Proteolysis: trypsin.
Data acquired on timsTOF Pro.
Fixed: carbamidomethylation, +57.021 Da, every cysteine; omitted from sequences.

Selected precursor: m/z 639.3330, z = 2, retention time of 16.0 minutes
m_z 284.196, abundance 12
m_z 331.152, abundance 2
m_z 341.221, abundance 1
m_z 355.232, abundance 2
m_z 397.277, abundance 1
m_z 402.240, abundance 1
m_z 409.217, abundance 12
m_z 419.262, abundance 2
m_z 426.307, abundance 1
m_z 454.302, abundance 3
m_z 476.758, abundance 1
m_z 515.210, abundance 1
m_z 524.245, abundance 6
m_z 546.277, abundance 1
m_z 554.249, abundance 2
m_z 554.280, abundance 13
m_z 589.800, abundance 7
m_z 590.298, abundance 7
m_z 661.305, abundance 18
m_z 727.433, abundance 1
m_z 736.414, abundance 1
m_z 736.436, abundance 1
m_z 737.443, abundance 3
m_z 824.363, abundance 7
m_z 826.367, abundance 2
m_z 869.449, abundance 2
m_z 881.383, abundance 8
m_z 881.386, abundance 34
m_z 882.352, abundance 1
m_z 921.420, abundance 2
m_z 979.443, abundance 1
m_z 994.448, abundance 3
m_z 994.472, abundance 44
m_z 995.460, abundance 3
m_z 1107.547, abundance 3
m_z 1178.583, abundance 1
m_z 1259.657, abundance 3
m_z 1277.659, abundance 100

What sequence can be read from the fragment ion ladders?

From precursor m/z 639.3330 and charge 2+, the neutral mass comes to 1276.651 Da.

y series, C-terminal residue first, counted from water plus a proton (19.018):
y ion 409.217: +390.199 = an unread stretch
y ion 524.245: +115.028 = D
y ion 661.305: +137.060 = H
y ion 824.363: +163.058 = Y
y ion 881.386: +57.023 = G
y ion 994.472: +113.086 = L/I
y ion 1107.547: +113.075 = L/I
y ion 1178.583: +71.036 = A
End of the y ladder to MH+: 99.08 = V

b-ion series, N-terminus onward, starting at 1.007 (a proton):
b ion 284.196: +283.189 = an unread stretch
b ion 397.277: +113.081 = L/I
b ion 454.302: +57.025 = G
b ion 869.449: +415.147 = an unread stretch
What is left from the last b ion to MH+ less water: 390.20 = an unread stretch

Combined: VALLGYHD[390.199 Da]. These steps give only the mass of each gap. L is written for L/I.

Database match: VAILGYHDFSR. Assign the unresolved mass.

The gap of 390.199 is FSR, calculated 390.202.
Its calculated mass is 1276.656 Da, and the precursor gives 1276.651.

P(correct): 0.99
Fragment matches: 1277.659 -> prec, 994.472 -> y8, 881.386 -> y7, 661.305 -> y5, 554.280 -> y9^2, 409.217 -> y3, 284.196 -> b3, 590.298 -> y10^2 isotope, 589.800 -> y10^2, 824.363 -> y6, 524.245 -> y4, 1107.547 -> y9, 454.302 -> b5, 355.232 -> internal-AILG, 869.449 -> b8, 331.152 -> y5^2, 1178.583 -> y10, 397.277 -> b4, 426.307 -> a5, 736.414 -> b7-H2O